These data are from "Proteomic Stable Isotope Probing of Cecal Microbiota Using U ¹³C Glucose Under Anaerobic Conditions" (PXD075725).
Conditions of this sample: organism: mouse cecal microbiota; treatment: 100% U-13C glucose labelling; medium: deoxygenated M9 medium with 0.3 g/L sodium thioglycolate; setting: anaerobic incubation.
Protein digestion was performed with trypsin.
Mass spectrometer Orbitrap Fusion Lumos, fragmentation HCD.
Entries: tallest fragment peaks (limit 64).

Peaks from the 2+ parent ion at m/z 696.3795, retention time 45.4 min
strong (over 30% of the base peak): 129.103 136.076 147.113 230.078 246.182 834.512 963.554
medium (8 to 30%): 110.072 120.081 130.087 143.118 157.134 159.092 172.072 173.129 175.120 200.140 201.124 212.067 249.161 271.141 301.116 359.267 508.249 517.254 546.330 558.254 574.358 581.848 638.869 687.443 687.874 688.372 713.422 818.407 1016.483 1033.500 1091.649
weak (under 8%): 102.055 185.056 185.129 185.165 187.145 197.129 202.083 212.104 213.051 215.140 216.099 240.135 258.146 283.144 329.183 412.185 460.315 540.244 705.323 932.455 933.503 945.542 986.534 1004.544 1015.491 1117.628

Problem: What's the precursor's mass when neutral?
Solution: (m/z − 1.00728) × 2 = 1390.744 Da.

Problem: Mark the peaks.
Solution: y_1 +K (147.11); y_2 +V (246.18); y_3 +L (359.27); y_4 +T (460.32); y_5 +N (574.36); y_6 +I (687.44); y_7 +F (834.51); y_8 +E (963.55); y_9 +K (1091.65); y_9^2 (546.33); y_10^2 +A (581.85); y_11^2 +N (638.87); b_2 +DN (230.08); b_3 +A (301.12); b_5 +KE (558.25); b_6 +F (705.32); b_7 +I (818.41); b_8 +N (932.46); b_9 +T (1033.50); b_9^2 (517.25); y_1-H2O (129.10); y_1-NH3 (130.09); y_8-H2O (945.54); b_2-H2O (212.07); b_2-NH3 (213.05); b_4-NH3 (412.19); b_5-H2O (540.24); b_9-H2O (1015.49); b_9-H2O^2 (508.25); a_2 (202.08); precursor-NH3^2 (687.87); internal TL-CO (187.15); internal TL-H2O (197.13); internal AK (200.14); internal TL (215.14); internal NT (216.10); internal KE-H2O (240.14); internal KE (258.15); internal AKE (329.18); imm. E (102.06); imm. F (120.08); precursor-NH3^2 isotope (688.37)

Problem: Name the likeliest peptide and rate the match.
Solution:
1. DNAKEFINTLVK (confidence 0.99)

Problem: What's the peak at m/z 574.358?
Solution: At m/z 574.358 the ion is y_5, which denotes the last 5 residues (NTLVK), charge 1+.